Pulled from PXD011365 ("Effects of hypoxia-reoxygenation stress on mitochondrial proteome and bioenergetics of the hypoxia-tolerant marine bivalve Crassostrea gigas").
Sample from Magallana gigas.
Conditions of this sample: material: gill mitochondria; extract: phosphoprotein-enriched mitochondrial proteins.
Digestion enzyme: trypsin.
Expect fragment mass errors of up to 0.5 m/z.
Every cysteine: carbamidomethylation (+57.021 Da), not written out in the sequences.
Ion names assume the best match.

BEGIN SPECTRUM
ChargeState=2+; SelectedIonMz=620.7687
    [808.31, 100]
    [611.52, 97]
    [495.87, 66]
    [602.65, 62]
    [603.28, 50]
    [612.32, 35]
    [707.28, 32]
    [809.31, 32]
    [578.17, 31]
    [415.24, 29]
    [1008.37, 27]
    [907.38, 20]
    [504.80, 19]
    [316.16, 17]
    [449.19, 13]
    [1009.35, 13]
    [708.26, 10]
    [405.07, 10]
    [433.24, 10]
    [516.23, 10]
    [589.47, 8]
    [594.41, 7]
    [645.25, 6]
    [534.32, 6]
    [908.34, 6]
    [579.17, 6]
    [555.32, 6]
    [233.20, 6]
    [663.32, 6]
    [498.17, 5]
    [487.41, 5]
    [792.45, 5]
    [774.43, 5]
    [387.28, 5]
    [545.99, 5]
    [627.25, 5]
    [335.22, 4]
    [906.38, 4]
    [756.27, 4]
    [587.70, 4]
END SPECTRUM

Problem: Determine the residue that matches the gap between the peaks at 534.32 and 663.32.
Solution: The gap amounts to 129.00; the matching residue is glutamate (E) at residue mass 129.04.

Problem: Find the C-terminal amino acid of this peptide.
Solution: Arginine (R)

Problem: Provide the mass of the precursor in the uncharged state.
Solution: It comes to 1239.523 Da, via (m/z − 1.00728) × 2.

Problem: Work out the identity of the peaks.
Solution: 335.22 is y2 +CR, 449.19 is y3 +N, 578.17 is y4 +E, 707.28 is y5 +E, 808.31 is y6 +T, 907.38 is y7 +V, 1008.37 is y8 +T, 504.80 is y8++, 555.32 is y9++ +T, 233.20 is b2 +MT, 433.24 is b4 +TV, 534.32 is b5 +T, 663.32 is b6 +E, 792.45 is b7 +E, 906.38 is b8 +N, 495.87 is y8-H2O++, 316.16 is b3-H2O, 415.24 is b4-H2O, 516.23 is b5-H2O, 645.25 is b6-H2O, 774.43 is b7-H2O, 405.07 is y6++ or a4, 611.52 is precursor-H2O++, 579.17 is y4 13C, 708.26 is y5 13C, 809.31 is y6 13C, 908.34 is y7 13C, 1009.35 is y8 13C

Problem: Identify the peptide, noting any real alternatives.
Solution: MTTVTEENCR, 99%

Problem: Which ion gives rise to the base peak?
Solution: The m/z 808.31 peak is y6, meaning the last 6 residues (TEENCR), charge 1+.

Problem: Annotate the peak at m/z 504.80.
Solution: That peak, m/z 504.80, is y8++: the last 8 residues (TVTEENCR), charge 2+.